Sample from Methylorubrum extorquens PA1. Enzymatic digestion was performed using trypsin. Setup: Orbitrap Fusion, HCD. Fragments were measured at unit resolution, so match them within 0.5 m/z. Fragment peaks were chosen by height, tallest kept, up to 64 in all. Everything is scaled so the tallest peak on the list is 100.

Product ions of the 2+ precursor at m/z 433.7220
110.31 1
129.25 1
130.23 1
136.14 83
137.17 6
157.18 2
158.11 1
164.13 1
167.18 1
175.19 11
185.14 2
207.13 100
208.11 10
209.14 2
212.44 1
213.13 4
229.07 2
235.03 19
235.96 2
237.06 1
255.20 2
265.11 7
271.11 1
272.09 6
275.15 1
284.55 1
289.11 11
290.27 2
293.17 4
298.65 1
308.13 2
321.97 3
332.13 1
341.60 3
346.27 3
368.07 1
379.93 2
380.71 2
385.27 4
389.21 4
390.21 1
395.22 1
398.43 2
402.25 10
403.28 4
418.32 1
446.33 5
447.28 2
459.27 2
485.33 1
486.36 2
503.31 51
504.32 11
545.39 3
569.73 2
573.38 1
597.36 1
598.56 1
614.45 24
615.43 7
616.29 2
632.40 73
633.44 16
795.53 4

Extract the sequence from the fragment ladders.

From precursor m/z 433.7220 and charge 2+, the neutral mass comes to 865.429 Da.

y series, read from the C-terminus, beginning at water plus a proton (19.018):
y1 175.19: +156.17 = R
y2 289.11: +113.92 = N
y3 402.25: +113.14 = L/I
y4 503.31: +101.06 = T
y5 632.40: +129.09 = E
y6 795.53: +163.13 = Y
From the end of the y ladder to the whole peptide (MH+): 70.91 = A

Sequence matched: AYETLNR (theoretical mass 865.429 Da). The masses do not tell L from I, so that choice is not read from the ladders.

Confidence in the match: near certain, 99%
Assignments:
m/z 136.14: imm. Y
m/z 157.18: y_1-H2O+
m/z 175.19: y_1+
m/z 207.13: a_2+
m/z 235.03: b_2+
m/z 272.09: y_2-NH3+
m/z 289.11: y_2+
m/z 346.27: b_3-H2O+
m/z 385.27: y_3-NH3+
m/z 402.25: y_3+
m/z 486.36: y_4-NH3+
m/z 503.31: y_4+
m/z 504.32: y_4+ M+1
m/z 614.45: y_5-H2O+
m/z 632.40: y_5+
m/z 633.44: y_5+ M+1
m/z 795.53: y_6+